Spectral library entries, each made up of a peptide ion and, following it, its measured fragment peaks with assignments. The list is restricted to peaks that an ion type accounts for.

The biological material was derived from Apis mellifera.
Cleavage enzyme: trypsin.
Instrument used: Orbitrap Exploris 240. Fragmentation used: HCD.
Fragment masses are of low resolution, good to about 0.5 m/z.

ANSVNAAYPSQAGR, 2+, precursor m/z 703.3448
136.19	10	imm(Y)
158.18	16	a2 or y1-NH3
169.13	15	b2-NH3
175.22	24	y1
186.19	54	b2
255.19	71	b3-H2O
273.20	42	b3
285.21	11	y3-H2O
303.28	10	y3
344.22	16	a4
354.27	20	b4-H2O
372.28	10	b4
458.34	10	a5
469.28	14	b5-NH3
540.33	11	b6-NH3
598.40	14	y6-NH3
615.43	100	y6
778.45	44	y7
849.54	38	y8
920.56	22	y9
1034.61	33	y10
Match probability: 99%

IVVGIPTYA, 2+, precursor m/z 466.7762
136.21	100	imm(Y)
185.24	30	a2
213.25	20	b2
253.21	22	y2
312.28	5	b3
341.34	9	a4
354.21	3	y3
369.31	25	b4
370.34	4	b4 iso1
433.27	3	y4-H2O
482.35	5	b5
Match probability: 99%

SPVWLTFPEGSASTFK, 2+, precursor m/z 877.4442
147.19	50	y1
157.19	48	a2
159.13	99	imm(W)
185.27	55	b2
266.24	24	b3-H2O
284.23	84	b3
294.23	20	y2
470.31	47	b4
482.30	26	y4
583.39	23	b5
923.46	100	y9
924.53	29	y9 iso1
1070.65	20	y10
1171.63	26	y11
Match probability: 99%

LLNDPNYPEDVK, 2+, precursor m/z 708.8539
129.15	17	y1-H2O
136.15	35	imm(Y)
147.21	34	y1
199.26	100	a2
227.27	47	b2
246.19	28	y2
313.30	28	a3
341.24	22	b3
361.19	10	y3
490.32	12	y4
587.35	84	y5
588.23	14	y5 iso1
750.44	13	y6
864.51	15	y7
944.49	9	y8-NH3
961.57	58	y8
962.58	27	y8 iso1
1076.61	9	y9
1190.65	11	y10
Match probability: 99%

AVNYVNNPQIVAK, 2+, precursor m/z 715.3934
129.26	29	y1-H2O
136.27	38	imm(Y)
143.31	86	a2
147.27	26	y1
171.27	68	b2
201.22	11	y2-NH3
218.29	40	y2
285.24	100	b3
317.35	34	y3
420.29	28	a4
430.36	21	b4-H2O or y4
448.32	23	b4
655.51	74	y6
656.50	27	y6 iso1
769.58	19	y7
872.57	28	b8
873.52	11	b8 iso1
883.59	51	y8
884.60	22	y8 iso1
982.62	34	y9
983.64	20	y9 iso1
Match probability: 99%